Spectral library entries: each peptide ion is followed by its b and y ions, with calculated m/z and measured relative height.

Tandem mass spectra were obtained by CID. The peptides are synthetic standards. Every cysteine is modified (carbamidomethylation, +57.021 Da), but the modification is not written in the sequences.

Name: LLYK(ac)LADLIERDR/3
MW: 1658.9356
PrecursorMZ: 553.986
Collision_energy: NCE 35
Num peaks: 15
175.119 2 y1
227.175 7 b2
390.239 2 b3
401.233 8 y6++
458.746 3 y7++
494.265 10 y8++
635.859 18 y10++
673.428 2 b5
688.374 2 y5
717.391 100 y11++
743.419 2 b12++
744.465 2 b6
773.933 12 y12++
801.458 1 y6
859.492 1 b7

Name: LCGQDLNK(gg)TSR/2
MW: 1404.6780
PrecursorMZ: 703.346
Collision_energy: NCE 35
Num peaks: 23
262.151 13 y2
274.122 20 b2
331.143 4 b3
363.199 28 y3
459.202 22 b4
474.249 3 y7++
538.278 3 y8++
566.789 35 y9++
572.774 5 b9++
574.229 28 b5
605.337 28 y4
616.290 6 b10++
646.804 100 y10++
687.313 13 b6
719.379 61 y5
801.356 5 b7
832.464 42 y6
947.490 50 y7
1043.494 20 b8
1075.549 11 y8
1132.571 74 y9
1144.542 11 b9
1231.574 3 b10

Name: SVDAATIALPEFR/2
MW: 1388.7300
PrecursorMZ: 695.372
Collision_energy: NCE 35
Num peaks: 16
302.135 1 b3
322.187 4 y2
373.172 1 b4
444.209 3 b5
509.290 6 y9++
545.257 4 b6
548.283 100 y4
658.341 10 b7
661.367 51 y5
729.378 14 b8
732.404 69 y6
842.462 32 b9
845.488 13 y7
946.536 16 y8
1017.573 4 y9
1203.637 1 y11

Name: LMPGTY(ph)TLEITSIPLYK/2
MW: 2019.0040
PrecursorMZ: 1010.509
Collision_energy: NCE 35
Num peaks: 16
520.313 13 y4
633.397 1 y5
720.429 2 y6
821.477 7 y7
839.921 6 y14++
888.447 100 y15++
934.561 3 y8
953.967 1 y16++
957.415 1 b8
1063.603 2 y9
1086.458 1 b9
1176.688 1 y10
1199.542 3 b10
1277.735 1 y11
1300.589 1 b11
1500.706 3 b13

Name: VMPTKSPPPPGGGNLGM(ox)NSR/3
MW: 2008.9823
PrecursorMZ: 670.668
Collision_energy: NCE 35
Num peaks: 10
231.116 4 b2
468.255 2 b9++
580.251 6 y5
586.777 2 y12++
635.304 2 y13++
659.335 4 b14++
683.830 4 y14++
715.877 4 b15++
890.444 100 y18++
1075.495 2 y11

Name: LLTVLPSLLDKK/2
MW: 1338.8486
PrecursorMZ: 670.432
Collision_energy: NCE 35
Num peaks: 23
227.175 6 b2
275.208 7 y2
328.223 8 b3
390.235 4 y3
400.747 5 y7++
427.292 11 b4
457.289 8 y8++
503.319 5 y4
506.824 4 y9++
540.376 16 b5
557.348 54 y10++
597.379 3 b11++
613.890 36 y11++
616.403 11 y5
637.428 6 b6
703.435 5 y6
800.488 100 y7
837.544 3 b8
913.572 34 y8
1012.640 17 y9
1065.655 6 b10
1113.688 19 y10
1193.750 4 b11

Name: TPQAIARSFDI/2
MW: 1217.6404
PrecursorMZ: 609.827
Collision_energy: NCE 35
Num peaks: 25
199.108 4 b2
247.129 15 y2
327.166 4 b3
354.687 3 y6++
369.716 4 b7++
394.197 3 y3
398.203 23 b4
411.229 2 y7++
413.233 4 b8++
481.229 6 y4
486.767 9 b9++
510.777 11 y9++
511.287 32 b5
544.280 100 b10++
559.304 73 y10++
582.325 20 b6
637.330 31 y5
708.367 87 y6
738.426 20 b7
821.452 60 y7
825.458 12 b8
892.489 53 y8
972.526 28 b9
1020.547 25 y9
1087.553 10 b10

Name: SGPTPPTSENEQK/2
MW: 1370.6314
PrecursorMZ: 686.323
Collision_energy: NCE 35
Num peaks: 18
275.171 2 y2
343.161 11 b4
440.214 2 b5
515.246 79 y9++
518.257 3 y4
614.296 32 y11++
638.314 2 b7
642.807 4 y12++
647.299 2 y5
725.346 1 b8
734.332 4 y6
835.379 1 y7
854.389 2 b9
932.432 12 y8
1029.485 100 y9
1097.475 3 b11
1130.532 2 y10
1225.533 2 b12

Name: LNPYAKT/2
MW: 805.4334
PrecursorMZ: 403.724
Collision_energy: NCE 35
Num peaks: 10
228.134 48 b2
290.160 10 y5++
319.198 1 y3
344.195 3 b6++
347.182 1 y6++
482.261 1 y4
559.287 1 b5
579.314 100 y5
687.382 3 b6
693.357 1 y6

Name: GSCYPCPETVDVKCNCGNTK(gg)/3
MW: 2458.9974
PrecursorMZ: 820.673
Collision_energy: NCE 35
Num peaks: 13
305.091 4 b3
468.155 5 b4
597.771 3 y9++
655.285 2 y10++
725.238 2 b6
755.343 2 y12++
868.391 5 y14++
948.406 4 y15++
996.932 100 y16++
1078.464 24 y17++
1100.432 1 b19++
1158.479 3 y18++
1194.535 2 y9

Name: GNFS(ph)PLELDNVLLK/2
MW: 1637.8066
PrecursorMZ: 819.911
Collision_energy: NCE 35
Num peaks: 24
260.197 8 y2
319.140 5 b3
373.281 27 y3
472.349 8 y4
486.138 4 b4
577.345 10 y10++
586.392 45 y5
660.844 19 y11++
696.275 8 b6
701.419 63 y6
734.378 85 y12++
791.400 99 y13++
814.503 2 y7
938.402 8 b8
943.546 54 y8
1053.429 11 b9
1056.630 11 y9
1153.683 100 y10
1167.472 3 b10
1266.540 15 b11
1320.681 23 y11
1379.624 11 b12
1467.750 1 y12
1492.708 15 b13

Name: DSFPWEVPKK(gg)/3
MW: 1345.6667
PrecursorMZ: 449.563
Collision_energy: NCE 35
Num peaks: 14
203.066 7 b2
243.655 2 y3++
261.156 1 y1
293.190 3 y4++
350.135 5 b3
357.711 1 y5++
486.303 7 y3
499.277 100 y7++
543.766 3 b9++
572.811 37 y8++
585.372 2 y4
616.327 12 y9++
714.414 2 y5
762.309 2 b6